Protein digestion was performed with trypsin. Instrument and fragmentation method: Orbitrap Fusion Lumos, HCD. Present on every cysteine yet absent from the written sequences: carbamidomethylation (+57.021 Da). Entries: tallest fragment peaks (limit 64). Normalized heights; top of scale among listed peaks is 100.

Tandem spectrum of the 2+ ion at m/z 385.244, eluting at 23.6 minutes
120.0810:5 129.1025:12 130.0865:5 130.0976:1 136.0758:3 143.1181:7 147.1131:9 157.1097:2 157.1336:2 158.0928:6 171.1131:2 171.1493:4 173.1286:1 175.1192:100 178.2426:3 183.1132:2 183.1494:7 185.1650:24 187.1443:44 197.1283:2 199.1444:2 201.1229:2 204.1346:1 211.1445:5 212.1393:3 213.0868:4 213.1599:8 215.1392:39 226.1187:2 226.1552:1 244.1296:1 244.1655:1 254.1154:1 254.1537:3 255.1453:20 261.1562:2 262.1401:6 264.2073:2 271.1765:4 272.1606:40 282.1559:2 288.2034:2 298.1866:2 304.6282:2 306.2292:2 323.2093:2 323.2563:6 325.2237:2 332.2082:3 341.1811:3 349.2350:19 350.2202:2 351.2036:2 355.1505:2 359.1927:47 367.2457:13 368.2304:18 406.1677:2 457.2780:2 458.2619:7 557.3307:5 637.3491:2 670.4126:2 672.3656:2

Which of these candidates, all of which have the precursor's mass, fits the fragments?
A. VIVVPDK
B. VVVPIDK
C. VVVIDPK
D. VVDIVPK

Option A, VIVVPDK. Counting the matched b and y ions gives 7 for A, 4 for B, 5 for C and 4 for D.

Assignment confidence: 0.99
Peak labels: [(129.1025, "y1-H2O"), (130.0865, "y1-NH3"), (147.1131, "y1"), (185.1650, "a2"), (213.1599, "b2"), (244.1296, "y2-H2O"), (262.1401, "y2"), (341.1811, "y3-H2O"), (359.1927, "y3"), (458.2619, "y4"), (557.3307, "y5"), (670.4126, "y6")]